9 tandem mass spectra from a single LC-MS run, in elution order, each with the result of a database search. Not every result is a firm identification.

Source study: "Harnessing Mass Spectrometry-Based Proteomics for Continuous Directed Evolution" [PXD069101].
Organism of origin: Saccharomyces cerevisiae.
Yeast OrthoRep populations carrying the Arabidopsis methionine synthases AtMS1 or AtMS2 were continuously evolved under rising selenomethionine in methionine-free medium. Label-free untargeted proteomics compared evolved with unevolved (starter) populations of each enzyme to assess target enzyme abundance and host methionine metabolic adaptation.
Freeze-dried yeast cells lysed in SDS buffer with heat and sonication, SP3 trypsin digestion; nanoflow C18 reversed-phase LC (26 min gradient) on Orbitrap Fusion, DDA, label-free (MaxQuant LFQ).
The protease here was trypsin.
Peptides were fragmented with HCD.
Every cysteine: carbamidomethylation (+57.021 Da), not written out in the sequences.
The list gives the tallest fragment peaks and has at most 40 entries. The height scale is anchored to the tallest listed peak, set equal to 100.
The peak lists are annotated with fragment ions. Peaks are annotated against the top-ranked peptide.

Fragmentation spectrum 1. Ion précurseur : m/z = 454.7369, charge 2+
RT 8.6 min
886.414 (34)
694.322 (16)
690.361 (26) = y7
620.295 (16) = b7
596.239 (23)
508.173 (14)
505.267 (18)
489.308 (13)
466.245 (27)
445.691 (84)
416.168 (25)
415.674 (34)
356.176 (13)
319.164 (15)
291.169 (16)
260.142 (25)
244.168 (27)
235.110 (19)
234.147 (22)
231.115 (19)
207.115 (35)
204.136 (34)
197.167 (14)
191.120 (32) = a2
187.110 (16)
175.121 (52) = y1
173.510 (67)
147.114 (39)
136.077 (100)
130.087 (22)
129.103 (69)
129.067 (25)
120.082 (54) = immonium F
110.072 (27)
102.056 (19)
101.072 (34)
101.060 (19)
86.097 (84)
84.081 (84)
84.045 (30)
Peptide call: AFSSGVANR
Probability correct: 35%
Competing matches: none close

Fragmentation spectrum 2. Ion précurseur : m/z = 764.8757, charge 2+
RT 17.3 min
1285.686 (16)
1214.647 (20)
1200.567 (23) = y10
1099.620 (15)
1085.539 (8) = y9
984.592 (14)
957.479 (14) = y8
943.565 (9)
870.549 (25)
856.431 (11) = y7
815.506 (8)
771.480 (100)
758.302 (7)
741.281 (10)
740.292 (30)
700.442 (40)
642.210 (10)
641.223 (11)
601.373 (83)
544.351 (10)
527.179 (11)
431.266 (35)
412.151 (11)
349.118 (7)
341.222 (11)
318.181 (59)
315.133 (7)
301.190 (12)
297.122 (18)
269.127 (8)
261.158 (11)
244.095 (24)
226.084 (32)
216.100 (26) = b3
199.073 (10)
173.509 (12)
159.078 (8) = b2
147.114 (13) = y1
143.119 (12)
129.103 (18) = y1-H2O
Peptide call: SAGIDQTTYNSIMK
Probability correct: 90%
Competing matches: none close
Matched intensity: 15%
Bonds covered: 7 of 13
Cleavage: one end was not made by the enzyme

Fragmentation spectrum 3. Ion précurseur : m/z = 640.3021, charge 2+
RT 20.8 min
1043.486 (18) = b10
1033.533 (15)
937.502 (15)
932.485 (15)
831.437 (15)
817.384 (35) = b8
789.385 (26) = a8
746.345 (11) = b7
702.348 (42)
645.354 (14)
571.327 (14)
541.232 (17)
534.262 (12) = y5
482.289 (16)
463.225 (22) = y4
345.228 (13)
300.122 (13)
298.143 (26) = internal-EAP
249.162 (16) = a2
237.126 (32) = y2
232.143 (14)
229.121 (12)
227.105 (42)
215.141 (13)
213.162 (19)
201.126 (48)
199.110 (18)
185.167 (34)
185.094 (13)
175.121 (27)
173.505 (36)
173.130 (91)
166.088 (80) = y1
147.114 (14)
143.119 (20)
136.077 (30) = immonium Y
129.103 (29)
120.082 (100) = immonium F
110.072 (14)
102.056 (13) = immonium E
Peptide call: YIGPEGEAPEAF
Probability correct: 70%
Competing matches: none close

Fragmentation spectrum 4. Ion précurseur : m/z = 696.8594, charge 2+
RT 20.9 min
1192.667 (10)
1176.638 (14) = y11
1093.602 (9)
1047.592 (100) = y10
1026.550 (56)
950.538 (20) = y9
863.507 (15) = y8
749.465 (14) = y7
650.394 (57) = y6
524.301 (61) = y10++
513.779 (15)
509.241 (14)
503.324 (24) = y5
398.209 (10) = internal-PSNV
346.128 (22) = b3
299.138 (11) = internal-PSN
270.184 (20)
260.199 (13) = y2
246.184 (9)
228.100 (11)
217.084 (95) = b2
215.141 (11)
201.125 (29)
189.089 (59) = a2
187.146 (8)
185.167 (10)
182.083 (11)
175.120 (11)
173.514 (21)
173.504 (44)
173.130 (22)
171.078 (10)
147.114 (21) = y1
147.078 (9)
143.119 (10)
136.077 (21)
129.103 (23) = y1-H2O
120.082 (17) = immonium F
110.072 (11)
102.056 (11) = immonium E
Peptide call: SEEPSNVFGSVLK
Probability correct: 99%
Competing matches: none close
Matched intensity: 61%
Bonds covered: 9 of 12
Cleavage: one end was not made by the enzyme

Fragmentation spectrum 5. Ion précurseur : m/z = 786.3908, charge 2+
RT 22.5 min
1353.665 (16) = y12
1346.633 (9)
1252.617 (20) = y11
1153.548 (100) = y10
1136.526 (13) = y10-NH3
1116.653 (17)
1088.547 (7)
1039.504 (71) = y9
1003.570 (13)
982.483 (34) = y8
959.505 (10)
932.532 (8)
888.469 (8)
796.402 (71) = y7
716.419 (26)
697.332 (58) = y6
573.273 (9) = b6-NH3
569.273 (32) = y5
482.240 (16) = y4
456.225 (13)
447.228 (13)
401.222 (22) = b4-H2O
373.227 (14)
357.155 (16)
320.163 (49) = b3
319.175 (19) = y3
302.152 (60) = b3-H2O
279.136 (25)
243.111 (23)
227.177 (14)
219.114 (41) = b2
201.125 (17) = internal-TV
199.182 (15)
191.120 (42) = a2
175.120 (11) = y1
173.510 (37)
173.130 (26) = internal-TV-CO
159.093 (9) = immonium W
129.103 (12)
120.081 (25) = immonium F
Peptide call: AFTVNGWVQSYGSR
Probability correct: 99%
Competing matches: none close
Matched intensity: 73%
Bonds covered: 11 of 13
Cleavage: one end was not made by the enzyme

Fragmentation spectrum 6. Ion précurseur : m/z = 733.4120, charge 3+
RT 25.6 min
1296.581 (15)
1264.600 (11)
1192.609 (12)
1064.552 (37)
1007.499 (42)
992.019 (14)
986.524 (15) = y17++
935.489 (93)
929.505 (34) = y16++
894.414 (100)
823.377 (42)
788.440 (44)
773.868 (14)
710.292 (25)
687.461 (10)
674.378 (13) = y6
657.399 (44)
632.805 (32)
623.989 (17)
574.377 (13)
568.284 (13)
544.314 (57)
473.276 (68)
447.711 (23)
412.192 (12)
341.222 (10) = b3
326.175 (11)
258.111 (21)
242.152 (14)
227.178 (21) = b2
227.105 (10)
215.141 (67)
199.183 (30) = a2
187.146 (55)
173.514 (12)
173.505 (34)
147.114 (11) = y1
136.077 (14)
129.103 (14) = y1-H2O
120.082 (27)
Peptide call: ILNPEVIDLIEM[+15.9949]KPTSIEK
Probability correct: 60%
Competing matches: none close

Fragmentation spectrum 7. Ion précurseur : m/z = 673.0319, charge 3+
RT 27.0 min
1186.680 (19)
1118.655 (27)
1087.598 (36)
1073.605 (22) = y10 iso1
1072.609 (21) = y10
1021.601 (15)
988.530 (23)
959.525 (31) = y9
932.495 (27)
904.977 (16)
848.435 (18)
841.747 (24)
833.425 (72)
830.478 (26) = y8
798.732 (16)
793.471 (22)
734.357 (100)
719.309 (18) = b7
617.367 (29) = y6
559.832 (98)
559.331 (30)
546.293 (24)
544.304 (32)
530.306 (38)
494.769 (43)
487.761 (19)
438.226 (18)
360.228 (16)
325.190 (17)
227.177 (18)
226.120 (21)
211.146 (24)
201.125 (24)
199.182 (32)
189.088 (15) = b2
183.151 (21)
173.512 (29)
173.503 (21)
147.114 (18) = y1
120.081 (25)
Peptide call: STGDMNILLLENVNATAIK
Probability correct: 90%
Competing matches: none close
Matched intensity: 16%
Bonds covered: 7 of 18
Cleavage: one end was not made by the enzyme

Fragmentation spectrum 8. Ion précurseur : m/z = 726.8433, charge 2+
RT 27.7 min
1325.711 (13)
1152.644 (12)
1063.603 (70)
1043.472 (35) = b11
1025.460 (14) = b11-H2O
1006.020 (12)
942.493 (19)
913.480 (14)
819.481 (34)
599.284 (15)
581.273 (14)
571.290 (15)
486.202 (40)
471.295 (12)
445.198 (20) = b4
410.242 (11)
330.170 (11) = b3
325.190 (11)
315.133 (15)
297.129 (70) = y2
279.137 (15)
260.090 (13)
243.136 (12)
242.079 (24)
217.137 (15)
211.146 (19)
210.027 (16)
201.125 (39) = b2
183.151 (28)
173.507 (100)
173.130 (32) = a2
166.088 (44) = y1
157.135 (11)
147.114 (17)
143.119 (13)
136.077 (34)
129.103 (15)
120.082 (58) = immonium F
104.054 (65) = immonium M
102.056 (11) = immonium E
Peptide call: SLEDLGAGDQGIMF
Probability correct: 90%
Competing matches: none close
Matched intensity: 39%
Bonds covered: 6 of 13
Cleavage: one end was not made by the enzyme

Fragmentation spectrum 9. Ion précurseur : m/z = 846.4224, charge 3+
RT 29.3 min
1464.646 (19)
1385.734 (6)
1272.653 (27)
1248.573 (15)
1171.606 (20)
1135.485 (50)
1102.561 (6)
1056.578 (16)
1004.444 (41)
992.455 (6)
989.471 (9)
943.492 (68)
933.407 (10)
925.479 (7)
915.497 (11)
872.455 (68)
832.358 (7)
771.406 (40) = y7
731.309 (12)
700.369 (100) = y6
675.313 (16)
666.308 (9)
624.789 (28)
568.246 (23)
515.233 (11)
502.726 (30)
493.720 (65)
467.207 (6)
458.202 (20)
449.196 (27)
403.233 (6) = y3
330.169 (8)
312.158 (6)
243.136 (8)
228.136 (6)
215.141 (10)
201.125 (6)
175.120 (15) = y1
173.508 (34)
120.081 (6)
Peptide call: MSANISETTAMITDIANAPAEIDR as its M+2 isotope
Probability correct: 50%
Competing matches: none close